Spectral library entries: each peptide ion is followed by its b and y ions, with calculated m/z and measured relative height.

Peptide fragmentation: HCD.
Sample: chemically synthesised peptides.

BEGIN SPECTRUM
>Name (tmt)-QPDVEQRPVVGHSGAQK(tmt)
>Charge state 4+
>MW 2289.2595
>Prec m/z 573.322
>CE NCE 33
# m/z	Relative intensity %	annotation
252.671	5	y2(2+)
288.189	6	y3(2+)
358.229	16	b1
360.216	20	y5(2+)
376.276	36	y1
428.746	7	y6(2+)
498.290	27	y12(3+)
504.334	40	y2
506.790	3	y8(2+)
524.621	30	b12(3+)
541.793	16	b7(2+)
553.632	36	b13(3+)
570.308	39	b3
572.639	25	b14(3+)
574.327	73	y14(3+)
575.371	20	y3
590.320	8	b8(2+)
596.318	24	b15(3+)
604.851	14	y10(2+)
632.393	46	y4
639.004	14	b16(3+)
639.854	6	b9(2+)
645.020	15	y16(3+)
669.377	5	b4
689.388	13	b10(2+)
717.899	100	b11(2+)
719.425	45	y5
786.428	44	b12(2+)
798.419	17	b5
829.944	4	b13(2+)
893.974	3	b15(2+)
967.026	3	y16(2+)
END SPECTRUM

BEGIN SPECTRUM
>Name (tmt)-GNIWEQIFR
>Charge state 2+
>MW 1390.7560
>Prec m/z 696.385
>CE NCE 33
# m/z	Relative intensity %	annotation
175.119	100	y1
287.192	23	b1
322.187	17	y2
401.235	32	b2
435.271	8	y3
514.319	53	b3
563.330	63	y4
692.373	13	y5
700.398	49	b4
829.441	60	b5
878.452	26	y6
957.499	50	b6
991.536	10	y7
1070.583	30	b7
1105.579	8	y8
1217.652	17	b8
END SPECTRUM

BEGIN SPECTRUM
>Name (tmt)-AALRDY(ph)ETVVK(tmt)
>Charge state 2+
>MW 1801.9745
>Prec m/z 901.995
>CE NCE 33
# m/z	Relative intensity %	annotation
301.207	11	b1
372.244	8	b2
376.276	100	y1
475.344	37	y2
485.328	9	b3
574.413	11	y3
615.292	4	b8(2+)
641.430	14	b4
659.834	8	y8(2+)
664.826	3	b9(2+)
675.460	17	y4
714.360	8	b10(2+)
716.376	13	y9(2+)
751.895	20	y10(2+)
756.457	22	b5
804.503	3	y5
1047.532	19	y6
1128.529	9	b7
1162.559	8	y7
1328.645	13	b9
1427.713	25	b10
END SPECTRUM

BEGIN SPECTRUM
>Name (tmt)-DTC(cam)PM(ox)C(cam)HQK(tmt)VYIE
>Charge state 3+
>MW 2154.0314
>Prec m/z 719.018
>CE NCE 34
# m/z	Relative intensity %	annotation
148.060	4	y1
261.145	4	y2
345.197	19	b1
424.208	2	y3
446.245	13	b2
523.276	9	y4
573.329	7	y7(2+)
574.230	9	b7(2+)
606.275	100	b3
638.260	13	b8(2+)
653.345	3	y8(2+)
703.328	5	b4
775.389	2	y10(2+)
816.888	2	b9(2+)
850.364	8	b5
880.534	20	y5
1008.593	14	y6
1010.394	6	b6
1145.652	5	y7
1305.682	2	y8
END SPECTRUM

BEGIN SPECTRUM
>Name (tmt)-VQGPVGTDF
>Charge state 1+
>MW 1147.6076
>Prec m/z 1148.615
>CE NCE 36
# m/z	Relative intensity %	annotation
166.086	3	y1
281.113	8	y2
329.239	95	b1
457.297	100	b2
514.319	69	b3
538.251	3	y5
611.371	19	b4
635.304	10	y6
692.325	3	y7
710.440	27	b5
767.461	21	b6
868.509	6	b7
983.536	25	b8
END SPECTRUM

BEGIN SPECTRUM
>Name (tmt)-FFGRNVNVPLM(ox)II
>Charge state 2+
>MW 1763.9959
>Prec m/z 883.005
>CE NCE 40
# m/z	Relative intensity %	annotation
245.186	9	y2
377.239	19	b1
392.221	6	y3
475.774	7	b6(2+)
532.796	83	b7(2+)
581.328	11	b3
582.330	61	b8(2+)
602.358	5	y5
630.856	80	b9(2+)
687.398	100	b10(2+)
737.430	8	b4
760.916	11	b11(2+)
950.541	5	b6
1064.584	30	b7
1163.652	17	b8
1373.789	5	b10
END SPECTRUM

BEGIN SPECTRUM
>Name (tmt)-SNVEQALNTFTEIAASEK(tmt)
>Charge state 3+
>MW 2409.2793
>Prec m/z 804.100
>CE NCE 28
# m/z	Relative intensity %	annotation
376.276	53	y1
431.245	7	b2
505.318	58	y2
592.350	94	y3
659.356	15	b4
663.387	100	y4
734.425	94	y5
787.415	18	b5
847.509	27	y6
858.452	33	b6
971.536	47	b7
976.551	12	y7
1077.599	19	y8
1085.579	23	b8
1186.627	16	b9
1333.695	16	b10
END SPECTRUM

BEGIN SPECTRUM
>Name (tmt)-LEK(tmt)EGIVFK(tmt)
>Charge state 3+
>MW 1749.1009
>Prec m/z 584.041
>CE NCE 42
# m/z	Relative intensity %	annotation
343.254	41	b1
376.276	96	y1
415.281	16	b3(2+)
472.297	48	b2
479.802	38	b4(2+)
508.313	90	b5(2+)
523.344	100	y2
564.855	74	b6(2+)
614.389	42	b7(2+)
622.413	70	y3
639.913	22	y7(2+)
687.924	10	b8(2+)
704.434	25	y8(2+)
735.497	12	y4
792.518	39	y5
921.561	17	y6
958.597	6	b4
1015.619	13	b5
1128.703	9	b6
1227.771	3	b7
END SPECTRUM